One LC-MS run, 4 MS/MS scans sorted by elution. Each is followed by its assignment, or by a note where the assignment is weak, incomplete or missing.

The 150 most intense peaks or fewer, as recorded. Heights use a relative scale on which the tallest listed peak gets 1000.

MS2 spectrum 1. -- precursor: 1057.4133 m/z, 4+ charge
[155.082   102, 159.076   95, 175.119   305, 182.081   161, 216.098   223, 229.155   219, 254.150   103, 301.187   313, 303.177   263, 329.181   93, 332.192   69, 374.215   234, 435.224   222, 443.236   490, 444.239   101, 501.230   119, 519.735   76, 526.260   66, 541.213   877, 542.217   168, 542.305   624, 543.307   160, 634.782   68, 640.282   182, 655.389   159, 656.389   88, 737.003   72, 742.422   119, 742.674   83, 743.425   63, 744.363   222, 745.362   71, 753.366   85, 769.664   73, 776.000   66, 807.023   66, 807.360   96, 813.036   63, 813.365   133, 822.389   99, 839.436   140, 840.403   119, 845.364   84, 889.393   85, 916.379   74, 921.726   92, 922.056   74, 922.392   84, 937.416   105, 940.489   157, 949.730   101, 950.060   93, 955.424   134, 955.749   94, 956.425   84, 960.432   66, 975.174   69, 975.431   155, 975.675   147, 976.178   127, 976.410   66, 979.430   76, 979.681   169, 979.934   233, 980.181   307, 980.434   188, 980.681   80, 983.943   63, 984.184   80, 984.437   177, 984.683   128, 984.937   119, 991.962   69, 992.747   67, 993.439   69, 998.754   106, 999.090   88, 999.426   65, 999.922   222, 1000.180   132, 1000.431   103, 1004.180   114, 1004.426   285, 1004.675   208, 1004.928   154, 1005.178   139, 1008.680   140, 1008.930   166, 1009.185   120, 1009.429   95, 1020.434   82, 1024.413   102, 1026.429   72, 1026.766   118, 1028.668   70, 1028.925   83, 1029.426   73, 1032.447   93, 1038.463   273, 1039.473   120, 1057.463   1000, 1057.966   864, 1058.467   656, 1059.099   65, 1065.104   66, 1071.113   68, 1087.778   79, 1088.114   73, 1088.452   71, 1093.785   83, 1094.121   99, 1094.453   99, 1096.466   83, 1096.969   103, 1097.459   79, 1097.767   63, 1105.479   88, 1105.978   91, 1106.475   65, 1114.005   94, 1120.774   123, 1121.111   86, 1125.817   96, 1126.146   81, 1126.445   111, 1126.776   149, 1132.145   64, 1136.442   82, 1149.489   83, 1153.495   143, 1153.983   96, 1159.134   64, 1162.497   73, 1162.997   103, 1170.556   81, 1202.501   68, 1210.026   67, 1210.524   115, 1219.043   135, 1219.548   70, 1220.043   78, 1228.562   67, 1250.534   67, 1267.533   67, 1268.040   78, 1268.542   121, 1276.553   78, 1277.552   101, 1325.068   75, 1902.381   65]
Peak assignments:
175.119 y1 +R
303.177 y2 +Q
374.215 y3 +A
541.213 y4 +S[Phospho]
640.282 y5 +V
753.366 y6 +L
840.403 y7 +S
955.424 y8 +D
1136.442 y9 +T[Phospho]
159.076 b2 +TG
216.098 b3 +G
329.181 b4 +I
501.230 b6 +GD
744.363 b8 +SR
1105.479 b22^2
1162.497 b23^2 +N
1219.043 b24^2 +L
1276.553 b25^2 +D
889.393 b26^3 +N
443.236 y4-98
542.305 y5-98
655.389 y6-98
742.422 y7-98
822.389 y7-18
937.416 y8-18
1038.463 y9-98
519.735 y9-98^2
991.962 b21-98^2
1032.447 b21-17^2
1096.466 b22-18^2
1153.495 b23-18^2
1153.983 b23-17^2
1210.026 b24-18^2
1210.524 b24-17^2
1325.068 b26-17^2
301.187 a4
444.239 y4-98 isotope
542.217 y4 isotope
543.307 y5-98 isotope
656.389 y6-98 isotope
743.425 y7-98 isotope
745.362 b8 isotope
956.425 y8 isotope
1039.473 y9-98 isotope
1096.969 b22-18^2 isotope
1105.978 b22^2 isotope
1106.475 b22^2 2nd isotope
1162.997 b23^2 isotope
1219.548 b24^2 isotope
1220.043 b24^2 2nd isotope
Ranking:
1) TGGIGDSRPPSFHPHAGGGS[Phospho]QENLDNDT[Phospho]ET[Phospho]DSLVS[Phospho]AQR, 30%
2) TGGIGDSRPPS[Phospho]FHPHAGGGS[Phospho]QENLDNDTET[Phospho]DSLVS[Phospho]AQR, 25%
3) TGGIGDSRPPS[Phospho]FHPHAGGGSQENLDNDT[Phospho]ET[Phospho]DSLVS[Phospho]AQR, 10%
4) TGGIGDSRPPSFHPHAGGGS[Phospho]QENLDNDT[Phospho]ETDS[Phospho]LVS[Phospho]AQR, 10%
Observed mass: 4225.624 Da

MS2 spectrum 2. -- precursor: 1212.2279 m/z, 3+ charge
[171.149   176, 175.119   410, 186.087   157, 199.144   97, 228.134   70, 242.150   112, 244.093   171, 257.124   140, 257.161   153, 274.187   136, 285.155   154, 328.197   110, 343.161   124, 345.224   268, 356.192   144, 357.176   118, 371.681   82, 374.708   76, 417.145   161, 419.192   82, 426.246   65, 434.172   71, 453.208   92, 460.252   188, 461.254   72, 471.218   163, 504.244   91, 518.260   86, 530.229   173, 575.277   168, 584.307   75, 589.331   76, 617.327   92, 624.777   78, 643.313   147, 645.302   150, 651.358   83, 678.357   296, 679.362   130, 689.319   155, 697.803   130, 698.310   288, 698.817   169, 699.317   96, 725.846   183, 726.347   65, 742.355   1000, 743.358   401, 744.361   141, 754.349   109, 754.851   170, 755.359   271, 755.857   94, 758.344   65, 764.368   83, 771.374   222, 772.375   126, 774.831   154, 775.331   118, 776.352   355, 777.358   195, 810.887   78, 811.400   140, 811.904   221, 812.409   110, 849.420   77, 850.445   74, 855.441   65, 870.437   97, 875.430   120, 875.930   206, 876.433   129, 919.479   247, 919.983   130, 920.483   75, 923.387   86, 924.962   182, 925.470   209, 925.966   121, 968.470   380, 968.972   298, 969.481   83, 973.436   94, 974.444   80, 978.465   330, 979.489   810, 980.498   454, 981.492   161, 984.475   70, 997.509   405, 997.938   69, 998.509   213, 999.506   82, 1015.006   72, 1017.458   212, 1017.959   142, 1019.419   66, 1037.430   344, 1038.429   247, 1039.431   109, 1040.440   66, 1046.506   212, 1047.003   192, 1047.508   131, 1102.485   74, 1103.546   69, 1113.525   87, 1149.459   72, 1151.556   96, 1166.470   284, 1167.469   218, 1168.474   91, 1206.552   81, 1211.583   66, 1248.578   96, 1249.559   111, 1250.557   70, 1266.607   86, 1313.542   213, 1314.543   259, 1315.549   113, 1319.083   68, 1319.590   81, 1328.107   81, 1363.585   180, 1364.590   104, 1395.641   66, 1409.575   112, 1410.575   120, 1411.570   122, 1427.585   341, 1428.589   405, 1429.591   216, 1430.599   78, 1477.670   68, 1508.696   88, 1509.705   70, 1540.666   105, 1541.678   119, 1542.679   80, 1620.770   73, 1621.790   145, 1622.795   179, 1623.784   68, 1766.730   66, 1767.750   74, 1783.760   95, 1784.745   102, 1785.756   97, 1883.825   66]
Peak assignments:
175.119 y1 +R
274.187 y2 +V
345.224 y3 +A
460.252 y4 +D
575.277 y5 +D
689.319 y6 +N
776.352 y7 +S
923.387 y8 +M[Oxidation]
1037.430 y9 +N
1166.470 y10 +E
1313.542 y11 +F
1427.585 y12 +N
1540.666 y13 +I
186.087 b3 +GGA
285.155 b4 +V
356.192 b5 +A
997.509 b11
1266.607 b14 +PGD
257.161 y2-17
328.197 y3-17
758.344 y7-18
973.436 y9-64
1019.419 y9-18
1363.585 y12-64
1409.575 y12-18
1766.730 y15-18
850.445 b10-18
979.489 b11-18
1206.552 parent-17^3
228.134 internal GAV
242.150 internal AVA
244.093 internal ADG
343.161 internal QVN[Deamidated]
357.176 internal EIN
504.244 internal EINF
461.254 y4 isotope
777.358 y7 isotope
974.444 y9-64 isotope
980.498 b11-18 isotope
981.492 b11-18 2nd isotope
998.509 b11 isotope
999.506 b11 2nd isotope
1038.429 y9 isotope
1039.431 y9 2nd isotope
1040.440 y9 3rd isotope
1167.469 y10 isotope
1168.474 y10 2nd isotope
1314.543 y11 isotope
1315.549 y11 2nd isotope
1364.590 y12-64 isotope
1410.575 y12-18 isotope
1411.570 y12-18 2nd isotope
1428.589 y12 isotope
1429.591 y12 2nd isotope
1430.599 y12 3rd isotope
1541.678 y13 isotope
1542.679 y13 2nd isotope
Ranking:
1) GGAVAADGRIEPGDMLLQVN[Deamidated]EINFENM[Oxidation]SNDDAVR, 35%
2) GGAVAADGRIEPGDMLLQ[Deamidated]VNEINFENM[Oxidation]SNDDAVR, 35%
3) GGAVAADGRIEPGDMLLQVNEINFENM[Oxidation]SNDDAVR with an M+1 precursor, 20%
Observed mass: 3633.662 Da

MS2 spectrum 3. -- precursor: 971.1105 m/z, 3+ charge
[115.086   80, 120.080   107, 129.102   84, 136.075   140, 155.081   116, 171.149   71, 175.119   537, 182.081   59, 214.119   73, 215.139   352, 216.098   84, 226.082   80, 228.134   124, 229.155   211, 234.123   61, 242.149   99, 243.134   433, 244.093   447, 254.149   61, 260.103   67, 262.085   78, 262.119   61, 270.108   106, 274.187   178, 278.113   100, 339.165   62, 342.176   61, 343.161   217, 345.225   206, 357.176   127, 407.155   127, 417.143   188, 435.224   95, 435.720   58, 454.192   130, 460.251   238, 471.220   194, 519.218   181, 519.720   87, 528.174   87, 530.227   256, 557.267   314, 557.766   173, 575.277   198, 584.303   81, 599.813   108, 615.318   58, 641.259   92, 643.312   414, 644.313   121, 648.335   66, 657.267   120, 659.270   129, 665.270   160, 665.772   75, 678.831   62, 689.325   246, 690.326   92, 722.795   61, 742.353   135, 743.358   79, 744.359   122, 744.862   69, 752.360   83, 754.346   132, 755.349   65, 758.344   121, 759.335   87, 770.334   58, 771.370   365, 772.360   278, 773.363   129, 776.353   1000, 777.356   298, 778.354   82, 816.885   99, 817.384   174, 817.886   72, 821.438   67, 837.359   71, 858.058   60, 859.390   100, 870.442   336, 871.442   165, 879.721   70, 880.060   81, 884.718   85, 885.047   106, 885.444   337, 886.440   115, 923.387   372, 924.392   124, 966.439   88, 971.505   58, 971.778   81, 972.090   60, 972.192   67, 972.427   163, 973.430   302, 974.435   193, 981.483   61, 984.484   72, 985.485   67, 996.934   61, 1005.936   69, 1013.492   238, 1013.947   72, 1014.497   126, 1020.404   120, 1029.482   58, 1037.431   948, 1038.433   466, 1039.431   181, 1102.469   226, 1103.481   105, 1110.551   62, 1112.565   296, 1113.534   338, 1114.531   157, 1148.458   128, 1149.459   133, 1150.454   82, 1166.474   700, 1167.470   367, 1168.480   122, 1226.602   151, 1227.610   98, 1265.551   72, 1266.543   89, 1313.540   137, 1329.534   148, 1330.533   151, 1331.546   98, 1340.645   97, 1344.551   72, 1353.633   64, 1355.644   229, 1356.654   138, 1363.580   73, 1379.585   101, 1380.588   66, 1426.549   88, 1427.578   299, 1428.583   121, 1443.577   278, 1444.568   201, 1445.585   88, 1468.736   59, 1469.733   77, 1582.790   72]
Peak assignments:
175.119 y1 +R
274.187 y2 +V
345.225 y3 +A
460.251 y4 +D
575.277 y5 +D
689.325 y6 +N
776.353 y7 +S
1329.534 y11
665.270 y11^2
1443.577 y12 +N
1013.947 y17^2
243.134 b2 +IE
659.270 b6
772.360 b7 +L
885.444 b8 +L
1013.492 b9 +Q
1112.565 b10 +V
1226.602 b11 +N
1355.644 b12 +E
1468.736 b13 +I
1582.790 b14 +N
557.267 y5-18
758.344 y7-18
759.335 y7-17
1426.549 y12-17
641.259 b6-18
754.346 b7-18
821.438 b8-64
215.139 a2
744.359 a7
270.108 internal PGD
339.165 internal NEI-18
342.176 internal QVN
343.161 internal VNE
357.176 internal NEI
417.143 internal PGDM[Oxidation]
471.220 internal QVNE
530.227 internal PGDM[Oxidation]L
643.312 internal PGDM[Oxidation]LL
120.080 Imm-F
644.313 internal PGDM[Oxidation]LL isotope
665.772 y11^2 isotope
690.326 y6 isotope
755.349 b7-18 isotope
773.363 b7 isotope
777.356 y7 isotope
778.354 y7 2nd isotope
886.440 b8 isotope
1014.497 b9 isotope
1227.610 b11 isotope
1330.533 y11 isotope
1331.546 y11 2nd isotope
1356.654 b12 isotope
1444.568 y12 isotope
1469.733 b13 isotope
Ranking:
1) IEPGDM[Oxidation]LLQVNEINFENM[Dioxidation]SNDDAVR, 65%
2) IEP[Oxidation]GDMLLQVNEINFENM[Dioxidation]SNDDAVR, 20%
Observed mass: 2910.310 Da

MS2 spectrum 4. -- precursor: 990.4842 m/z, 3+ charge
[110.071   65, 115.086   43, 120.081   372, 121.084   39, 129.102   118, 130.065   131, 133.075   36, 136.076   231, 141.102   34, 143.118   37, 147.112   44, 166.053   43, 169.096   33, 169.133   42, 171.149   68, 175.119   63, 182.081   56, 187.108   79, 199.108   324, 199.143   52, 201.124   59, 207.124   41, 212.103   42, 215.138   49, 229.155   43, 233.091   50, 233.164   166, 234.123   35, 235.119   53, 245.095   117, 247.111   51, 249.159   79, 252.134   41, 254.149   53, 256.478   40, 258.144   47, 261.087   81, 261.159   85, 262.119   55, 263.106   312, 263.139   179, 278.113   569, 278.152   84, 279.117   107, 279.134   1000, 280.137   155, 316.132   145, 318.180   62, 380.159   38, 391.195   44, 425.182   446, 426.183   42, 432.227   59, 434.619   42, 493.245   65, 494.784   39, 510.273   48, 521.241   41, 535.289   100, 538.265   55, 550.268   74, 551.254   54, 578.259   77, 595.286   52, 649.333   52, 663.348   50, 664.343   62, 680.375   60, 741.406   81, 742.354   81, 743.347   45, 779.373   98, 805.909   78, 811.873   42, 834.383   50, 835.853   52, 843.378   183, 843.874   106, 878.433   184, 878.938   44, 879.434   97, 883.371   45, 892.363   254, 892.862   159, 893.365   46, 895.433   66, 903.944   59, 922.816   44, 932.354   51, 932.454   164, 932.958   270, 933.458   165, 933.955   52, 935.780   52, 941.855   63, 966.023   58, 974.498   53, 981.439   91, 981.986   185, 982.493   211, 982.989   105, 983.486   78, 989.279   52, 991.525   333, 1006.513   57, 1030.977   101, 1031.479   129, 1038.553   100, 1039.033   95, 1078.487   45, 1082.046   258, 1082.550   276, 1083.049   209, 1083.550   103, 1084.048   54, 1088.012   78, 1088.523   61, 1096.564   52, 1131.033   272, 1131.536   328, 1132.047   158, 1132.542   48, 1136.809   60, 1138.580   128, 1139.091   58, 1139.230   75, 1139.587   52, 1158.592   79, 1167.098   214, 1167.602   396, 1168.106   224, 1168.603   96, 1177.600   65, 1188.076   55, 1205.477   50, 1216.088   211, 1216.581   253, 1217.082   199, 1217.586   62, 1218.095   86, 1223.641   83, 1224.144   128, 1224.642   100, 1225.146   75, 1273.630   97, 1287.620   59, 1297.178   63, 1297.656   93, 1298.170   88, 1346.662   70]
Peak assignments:
147.112 y1 +K
278.152 y2 +M
535.289 y5 +GSI
981.439 y18^2
1030.977 y19^2 +V
1131.033 y21^2 +SI
1216.088 y23^2 +GI
278.113 b2 +YN
425.182 b3 +F
538.265 b4 +L
595.286 b5 +G
129.102 y1-18
903.944 y17-98^2
932.454 y18-98^2
981.986 y19-98^2
1082.046 y21-98^2
1138.580 y22-98^2
1167.098 y23-98^2
1223.641 y24-98^2
261.087 b2-17
521.241 b4-17
578.259 b5-17
510.273 a4
258.144 internal GIS
318.180 internal FLG
391.195 internal GGIY
120.081 Imm-F
136.076 Imm-Y
121.084 Imm-F isotope
279.117 b2 isotope
426.183 b3 isotope
932.958 y18-98^2 isotope
933.458 y18-98^2 2nd isotope
933.955 y18-98^2 3rd isotope
982.493 y19-98^2 isotope
982.989 y19-98^2 2nd isotope
983.486 y19-98^2 3rd isotope
1031.479 y19^2 isotope
1082.550 y21-98^2 isotope
1083.049 y21-98^2 2nd isotope
1083.550 y21-98^2 3rd isotope
1131.536 y21^2 isotope
1132.047 y21^2 2nd isotope
1132.542 y21^2 3rd isotope
1139.091 y22-98^2 isotope
1139.587 y22-98^2 2nd isotope
1167.602 y23-98^2 isotope
1168.106 y23-98^2 2nd isotope
1168.603 y23-98^2 3rd isotope
1216.581 y23^2 isotope
1217.082 y23^2 2nd isotope
1217.586 y23^2 3rd isotope
1224.144 y24-98^2 isotope
1224.642 y24-98^2 2nd isotope
1225.146 y24-98^2 3rd isotope
Ranking:
1) YNFLGISIVGQS[Phospho]NERGDGGIYIGSIMK with an M+1 precursor, 90%
Calculated monoisotopic mass: 2967.4202 Da
Observed mass: 2968.431 Da (M+1 peak)
Order taken from the database: Y1-N2, S7-I8, G10-I22, G23-I25

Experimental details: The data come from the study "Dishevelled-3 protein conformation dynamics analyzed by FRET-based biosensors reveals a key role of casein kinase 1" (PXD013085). Biological source: Homo sapiens. The study examines how casein kinase 1 epsilon (CK1ε) controls the conformation of Dishevelled-3 (DVL3) in the Wnt pathway. For mass spectrometry, FLAG-DVL3 was overexpressed in HEK293 cells with or without the studied kinase, immunoprecipitated and gel-separated, and the DVL3 band was analysed for protein identification and phosphosites. Peptides were generated by digestion with trypsin. Fragmented by HCD.